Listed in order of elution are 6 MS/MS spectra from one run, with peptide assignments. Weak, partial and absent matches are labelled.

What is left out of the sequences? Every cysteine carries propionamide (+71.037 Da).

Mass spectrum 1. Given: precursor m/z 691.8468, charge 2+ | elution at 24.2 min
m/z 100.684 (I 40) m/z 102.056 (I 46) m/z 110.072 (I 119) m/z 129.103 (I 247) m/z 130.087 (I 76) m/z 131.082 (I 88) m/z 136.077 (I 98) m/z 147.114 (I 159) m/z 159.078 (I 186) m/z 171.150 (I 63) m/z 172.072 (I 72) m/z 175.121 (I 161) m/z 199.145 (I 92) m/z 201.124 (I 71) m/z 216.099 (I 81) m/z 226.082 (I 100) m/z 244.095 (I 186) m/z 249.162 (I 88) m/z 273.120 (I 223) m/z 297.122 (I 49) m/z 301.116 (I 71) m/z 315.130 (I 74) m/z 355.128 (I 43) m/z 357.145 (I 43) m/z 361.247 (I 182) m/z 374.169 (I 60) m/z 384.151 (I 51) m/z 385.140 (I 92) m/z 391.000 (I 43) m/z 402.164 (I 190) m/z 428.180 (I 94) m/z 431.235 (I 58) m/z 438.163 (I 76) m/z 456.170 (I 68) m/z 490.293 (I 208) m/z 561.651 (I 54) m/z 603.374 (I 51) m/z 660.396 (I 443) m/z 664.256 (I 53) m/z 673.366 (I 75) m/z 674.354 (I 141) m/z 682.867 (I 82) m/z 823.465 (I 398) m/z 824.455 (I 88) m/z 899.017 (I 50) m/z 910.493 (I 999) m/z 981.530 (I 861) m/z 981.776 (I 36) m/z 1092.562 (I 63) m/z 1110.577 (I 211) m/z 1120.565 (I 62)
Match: TGNEASYGIETLK
Match confidence: secure, 99%
Matched peaks: imm. E at 102.056 | y1-H2O at 129.103 | y1-NH3 at 130.087 | a2 at 131.082 | imm. Y at 136.077 | y1 at 147.114 | b2 at 159.078 | internal GN at 172.072 | internal NE-CO at 216.099 | internal NE-H2O at 226.082 | internal NE at 244.095 | b3 at 273.120 | internal NEA-H2O at 297.122 | internal GNE at 301.116 | internal NEA at 315.130 | y3 at 361.247 | a4 at 374.169 | b4-H2O at 384.151 | b4-NH3 at 385.140 | b4 at 402.164 | y4 at 490.293 | y5 at 603.374 | y6 at 660.396 | y7 at 823.465 | y8 at 910.493 | y9 at 981.530 | y10-H2O at 1092.562 | y10 at 1110.577

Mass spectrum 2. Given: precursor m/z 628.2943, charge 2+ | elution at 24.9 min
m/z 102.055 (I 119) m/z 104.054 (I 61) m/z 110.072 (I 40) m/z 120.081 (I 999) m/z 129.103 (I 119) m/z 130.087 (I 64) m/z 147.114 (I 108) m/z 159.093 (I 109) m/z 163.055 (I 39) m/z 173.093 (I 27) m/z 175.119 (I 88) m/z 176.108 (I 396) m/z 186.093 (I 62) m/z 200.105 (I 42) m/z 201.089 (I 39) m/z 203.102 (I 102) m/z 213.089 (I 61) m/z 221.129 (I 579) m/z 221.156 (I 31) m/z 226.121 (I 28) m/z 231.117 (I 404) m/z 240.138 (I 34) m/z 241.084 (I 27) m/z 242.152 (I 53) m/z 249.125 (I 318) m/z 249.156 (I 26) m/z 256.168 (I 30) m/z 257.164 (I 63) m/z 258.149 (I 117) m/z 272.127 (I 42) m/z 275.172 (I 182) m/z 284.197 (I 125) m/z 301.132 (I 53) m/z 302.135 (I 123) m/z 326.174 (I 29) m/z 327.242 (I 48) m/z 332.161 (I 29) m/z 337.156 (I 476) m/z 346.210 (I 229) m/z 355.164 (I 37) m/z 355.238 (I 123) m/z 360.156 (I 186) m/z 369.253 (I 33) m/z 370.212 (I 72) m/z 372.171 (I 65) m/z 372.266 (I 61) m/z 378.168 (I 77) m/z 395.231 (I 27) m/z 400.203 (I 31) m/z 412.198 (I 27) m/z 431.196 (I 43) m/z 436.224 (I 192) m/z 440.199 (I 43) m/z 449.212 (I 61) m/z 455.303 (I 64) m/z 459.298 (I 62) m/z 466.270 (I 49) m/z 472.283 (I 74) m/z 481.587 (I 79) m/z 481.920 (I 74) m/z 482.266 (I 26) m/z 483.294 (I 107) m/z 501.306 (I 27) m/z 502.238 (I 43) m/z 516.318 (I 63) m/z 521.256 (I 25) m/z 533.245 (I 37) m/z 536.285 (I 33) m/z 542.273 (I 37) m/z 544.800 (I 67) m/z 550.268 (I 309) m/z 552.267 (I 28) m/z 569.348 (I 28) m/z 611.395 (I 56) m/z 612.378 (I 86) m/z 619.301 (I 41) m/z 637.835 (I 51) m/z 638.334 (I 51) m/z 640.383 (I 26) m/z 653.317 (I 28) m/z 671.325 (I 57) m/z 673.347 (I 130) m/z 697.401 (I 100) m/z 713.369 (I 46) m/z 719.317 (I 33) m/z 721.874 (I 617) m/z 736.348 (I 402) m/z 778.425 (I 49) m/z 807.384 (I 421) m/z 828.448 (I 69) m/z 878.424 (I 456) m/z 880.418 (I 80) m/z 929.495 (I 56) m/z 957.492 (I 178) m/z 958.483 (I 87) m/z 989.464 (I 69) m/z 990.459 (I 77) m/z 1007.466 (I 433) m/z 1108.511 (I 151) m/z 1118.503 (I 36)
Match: no peptide assigned

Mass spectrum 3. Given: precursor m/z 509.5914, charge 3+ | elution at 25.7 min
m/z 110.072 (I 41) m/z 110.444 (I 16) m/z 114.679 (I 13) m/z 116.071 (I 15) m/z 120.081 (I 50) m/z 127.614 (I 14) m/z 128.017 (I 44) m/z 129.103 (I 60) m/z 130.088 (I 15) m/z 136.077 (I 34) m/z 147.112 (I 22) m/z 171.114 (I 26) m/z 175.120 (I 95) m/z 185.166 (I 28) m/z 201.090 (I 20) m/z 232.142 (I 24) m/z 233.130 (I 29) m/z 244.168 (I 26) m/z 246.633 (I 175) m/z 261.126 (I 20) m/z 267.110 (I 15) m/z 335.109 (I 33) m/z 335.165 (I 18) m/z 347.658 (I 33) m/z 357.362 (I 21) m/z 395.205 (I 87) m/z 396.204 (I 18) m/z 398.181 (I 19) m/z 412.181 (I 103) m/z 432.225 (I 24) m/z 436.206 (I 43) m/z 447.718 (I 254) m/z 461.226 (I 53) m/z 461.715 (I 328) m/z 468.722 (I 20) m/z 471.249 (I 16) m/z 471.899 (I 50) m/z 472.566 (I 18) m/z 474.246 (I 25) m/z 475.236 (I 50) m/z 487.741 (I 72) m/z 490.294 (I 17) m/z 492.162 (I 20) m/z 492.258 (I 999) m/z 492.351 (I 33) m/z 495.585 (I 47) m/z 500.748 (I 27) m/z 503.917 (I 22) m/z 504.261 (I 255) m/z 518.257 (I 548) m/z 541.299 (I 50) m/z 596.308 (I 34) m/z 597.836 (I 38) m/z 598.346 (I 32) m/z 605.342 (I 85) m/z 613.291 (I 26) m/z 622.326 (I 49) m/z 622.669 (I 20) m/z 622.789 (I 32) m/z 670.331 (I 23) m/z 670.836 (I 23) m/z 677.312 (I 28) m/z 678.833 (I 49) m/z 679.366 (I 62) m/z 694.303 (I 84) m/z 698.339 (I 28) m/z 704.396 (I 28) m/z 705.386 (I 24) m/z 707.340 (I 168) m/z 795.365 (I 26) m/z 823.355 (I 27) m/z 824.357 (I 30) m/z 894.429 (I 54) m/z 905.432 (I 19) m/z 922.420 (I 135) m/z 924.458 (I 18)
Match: LGLEKDEVIPYGR, carrying a calcium ion in place of two protons (+37.947 Da) at an undetermined site
Match confidence: probable, 90%
Matched peaks: imm. Y at 136.077 | b2 at 171.114 | y1 at 175.120 | y2 at 232.142 | internal PY-CO at 233.130 | y4++ at 246.633 | internal PY at 261.126 | b6++ at 347.658 | y3 at 395.205 | b7++ at 412.181 | b8++ at 461.715 | y12+++ at 471.899 | y4-H2O at 474.246 | y4-NH3 at 475.236 | y4 at 492.258 | prec-NH3+++ at 503.917 | b9++ at 518.257 | y5 at 605.342 | y11++ at 678.833 | b6 at 694.303 | y12-H2O++ at 698.339 | y12++ at 707.340 | b7 at 823.355 | a8 at 894.429 | b8 at 922.420

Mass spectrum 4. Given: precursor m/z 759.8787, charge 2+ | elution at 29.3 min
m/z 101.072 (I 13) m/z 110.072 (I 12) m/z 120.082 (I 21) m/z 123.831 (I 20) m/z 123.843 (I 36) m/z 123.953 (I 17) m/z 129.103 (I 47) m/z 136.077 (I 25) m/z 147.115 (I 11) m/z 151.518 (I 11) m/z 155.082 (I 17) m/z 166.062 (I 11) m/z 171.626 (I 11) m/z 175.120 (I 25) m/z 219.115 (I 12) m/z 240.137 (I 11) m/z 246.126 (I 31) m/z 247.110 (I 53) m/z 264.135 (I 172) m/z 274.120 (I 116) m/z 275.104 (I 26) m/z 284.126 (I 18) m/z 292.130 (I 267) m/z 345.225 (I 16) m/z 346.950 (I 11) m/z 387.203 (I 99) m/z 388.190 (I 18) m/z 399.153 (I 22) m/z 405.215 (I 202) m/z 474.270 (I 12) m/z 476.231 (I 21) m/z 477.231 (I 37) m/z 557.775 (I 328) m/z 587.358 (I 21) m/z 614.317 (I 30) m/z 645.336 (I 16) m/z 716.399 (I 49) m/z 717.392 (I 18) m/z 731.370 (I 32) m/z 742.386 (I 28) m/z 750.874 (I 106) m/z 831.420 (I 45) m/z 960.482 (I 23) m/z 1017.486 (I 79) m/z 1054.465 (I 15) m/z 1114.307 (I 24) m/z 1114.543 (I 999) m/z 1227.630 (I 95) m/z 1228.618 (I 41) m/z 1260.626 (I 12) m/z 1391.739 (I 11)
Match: QYIPGEDELEAVR
Match confidence: secure, 99%
Matched peaks: a1 at 101.072 | imm. Y at 136.077 | internal PG at 155.082 | y1 at 175.120 | a2 at 264.135 | b2-H2O at 274.120 | b2-NH3 at 275.104 | internal PGE at 284.126 | b2 at 292.130 | y3 at 345.225 | b3-H2O at 387.203 | b3-NH3 at 388.190 | internal PGED at 399.153 | b3 at 405.215 | y4 at 474.270 | y10++ at 557.775 | y5 at 587.358 | y11++ at 614.317 | y6 at 716.399 | prec-H2O++ at 750.874 | y7 at 831.420 | y8 at 960.482 | y9 at 1017.486 | y10 at 1114.543 | y11 at 1227.630

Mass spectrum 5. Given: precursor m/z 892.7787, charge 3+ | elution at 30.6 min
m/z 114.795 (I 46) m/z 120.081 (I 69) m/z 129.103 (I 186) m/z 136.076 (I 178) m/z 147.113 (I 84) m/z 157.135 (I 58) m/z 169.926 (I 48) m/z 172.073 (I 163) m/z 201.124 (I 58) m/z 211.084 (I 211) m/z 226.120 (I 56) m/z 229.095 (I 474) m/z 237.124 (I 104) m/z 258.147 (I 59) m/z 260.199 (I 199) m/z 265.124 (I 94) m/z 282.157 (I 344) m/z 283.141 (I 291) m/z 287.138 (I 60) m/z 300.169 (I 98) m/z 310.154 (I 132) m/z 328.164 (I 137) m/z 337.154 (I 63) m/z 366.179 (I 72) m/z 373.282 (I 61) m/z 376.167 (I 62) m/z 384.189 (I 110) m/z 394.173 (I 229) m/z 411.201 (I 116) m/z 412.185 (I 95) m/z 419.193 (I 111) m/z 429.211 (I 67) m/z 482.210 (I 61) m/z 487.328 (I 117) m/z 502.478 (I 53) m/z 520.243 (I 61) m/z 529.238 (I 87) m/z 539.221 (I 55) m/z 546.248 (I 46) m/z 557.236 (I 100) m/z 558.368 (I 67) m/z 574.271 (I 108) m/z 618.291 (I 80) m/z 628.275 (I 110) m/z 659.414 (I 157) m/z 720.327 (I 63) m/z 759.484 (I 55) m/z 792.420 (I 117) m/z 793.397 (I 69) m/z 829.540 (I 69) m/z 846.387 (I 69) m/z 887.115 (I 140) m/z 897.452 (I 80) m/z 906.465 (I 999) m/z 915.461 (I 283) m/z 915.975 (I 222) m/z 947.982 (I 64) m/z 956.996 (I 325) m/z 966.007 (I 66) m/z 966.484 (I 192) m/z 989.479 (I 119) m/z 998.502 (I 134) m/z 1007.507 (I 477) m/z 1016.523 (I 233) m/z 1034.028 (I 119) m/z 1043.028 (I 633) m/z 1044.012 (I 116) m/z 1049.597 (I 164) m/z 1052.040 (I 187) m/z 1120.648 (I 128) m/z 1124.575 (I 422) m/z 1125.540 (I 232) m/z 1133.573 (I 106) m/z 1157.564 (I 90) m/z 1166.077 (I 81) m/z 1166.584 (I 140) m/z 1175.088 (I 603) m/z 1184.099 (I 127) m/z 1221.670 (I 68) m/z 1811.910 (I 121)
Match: unidentified

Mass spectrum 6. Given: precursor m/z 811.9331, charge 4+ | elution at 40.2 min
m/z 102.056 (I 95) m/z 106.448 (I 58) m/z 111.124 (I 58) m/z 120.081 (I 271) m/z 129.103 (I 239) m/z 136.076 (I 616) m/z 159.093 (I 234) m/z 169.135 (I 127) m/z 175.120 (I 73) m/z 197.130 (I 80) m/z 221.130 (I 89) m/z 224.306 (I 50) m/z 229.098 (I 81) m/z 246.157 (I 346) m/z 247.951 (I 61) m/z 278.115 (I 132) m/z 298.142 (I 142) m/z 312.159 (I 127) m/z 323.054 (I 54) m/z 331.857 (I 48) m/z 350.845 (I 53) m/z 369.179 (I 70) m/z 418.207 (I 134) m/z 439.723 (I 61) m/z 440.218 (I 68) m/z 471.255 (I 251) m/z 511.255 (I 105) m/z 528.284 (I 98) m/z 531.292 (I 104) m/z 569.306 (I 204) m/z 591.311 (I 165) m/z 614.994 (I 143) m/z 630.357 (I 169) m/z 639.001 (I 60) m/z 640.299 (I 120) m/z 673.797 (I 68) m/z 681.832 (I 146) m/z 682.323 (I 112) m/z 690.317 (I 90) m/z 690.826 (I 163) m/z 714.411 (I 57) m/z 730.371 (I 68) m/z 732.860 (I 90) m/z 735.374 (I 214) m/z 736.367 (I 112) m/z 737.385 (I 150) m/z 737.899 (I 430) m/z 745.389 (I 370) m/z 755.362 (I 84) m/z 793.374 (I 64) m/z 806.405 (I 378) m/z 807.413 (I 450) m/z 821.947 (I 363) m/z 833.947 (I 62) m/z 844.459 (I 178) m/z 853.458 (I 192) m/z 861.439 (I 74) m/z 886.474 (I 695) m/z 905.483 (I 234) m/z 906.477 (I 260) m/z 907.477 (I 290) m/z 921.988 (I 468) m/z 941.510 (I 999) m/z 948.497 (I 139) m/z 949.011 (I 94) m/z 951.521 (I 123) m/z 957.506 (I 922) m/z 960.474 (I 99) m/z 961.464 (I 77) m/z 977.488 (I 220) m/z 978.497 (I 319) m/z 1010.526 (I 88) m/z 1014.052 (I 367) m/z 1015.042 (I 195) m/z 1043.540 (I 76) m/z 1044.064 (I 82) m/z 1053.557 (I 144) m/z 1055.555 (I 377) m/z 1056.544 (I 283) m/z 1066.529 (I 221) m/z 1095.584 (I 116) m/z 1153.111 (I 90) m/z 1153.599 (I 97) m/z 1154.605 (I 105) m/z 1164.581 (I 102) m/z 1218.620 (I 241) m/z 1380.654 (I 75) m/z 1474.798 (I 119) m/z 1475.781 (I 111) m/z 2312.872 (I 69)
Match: FTKETIED[Methyl]LRGGLPAEAALYNPVDVLGDAR
Match confidence: uncertain, 50%
Other contenders: FTKETIE[Methyl]DLRGGLPAEAALYNPVDVLGDAR (outside chance, 15%); FTKE[Methyl]TIEDLRGGLPAEAALYNPVDVLGDAR (outside chance, 15%); FTK[Methyl]ETIEDLRGGLPAEAALYNPVDVLGDAR (outside chance, 10%)
These differ only in where the modification sits.
Matched peaks, taking the likeliest candidate: imm. E at 102.056 | imm. F at 120.081 | imm. Y at 136.076 | internal PV-CO at 169.135 | y1 at 175.120 | internal PV at 197.130 | a2 at 221.130 | y2 at 246.157 | internal YN at 278.115 | internal PAE at 298.142 | internal PVD at 312.159 | internal PAEA at 369.179 | y4 at 418.207 | internal PAEAA at 440.218 | y9++ at 471.255 | y10++ at 528.284 | y5 at 531.292 | b16+++ at 591.311 | b17+++ at 614.994 | y6 at 630.357 | y14++ at 737.385 | b13++ at 737.899 | y7 at 745.389 | b15++ at 821.947 | y8 at 844.459 | b16++ at 886.474 | b25+++ at 905.483 | b17++ at 921.988 | y9 at 941.510 | b18-H2O++ at 948.497 | b18++ at 957.506 | b8-H2O at 960.474 | b8-NH3 at 961.464 | b8 at 978.497 | b19++ at 1014.052 | y10 at 1055.555 | b20++ at 1095.584 | y11 at 1218.620 | b13 at 1474.798

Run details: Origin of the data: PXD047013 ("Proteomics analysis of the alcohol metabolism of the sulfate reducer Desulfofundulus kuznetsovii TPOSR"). Origin (species): Desulfofundulus sp. TPOSR. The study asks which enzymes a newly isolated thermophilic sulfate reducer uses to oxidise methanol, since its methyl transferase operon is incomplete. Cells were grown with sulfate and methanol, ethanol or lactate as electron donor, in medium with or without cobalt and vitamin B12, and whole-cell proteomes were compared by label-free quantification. The peptides result from digestion with trypsin. Spectra were recorded on Orbitrap Exploris 480 using HCD fragmentation.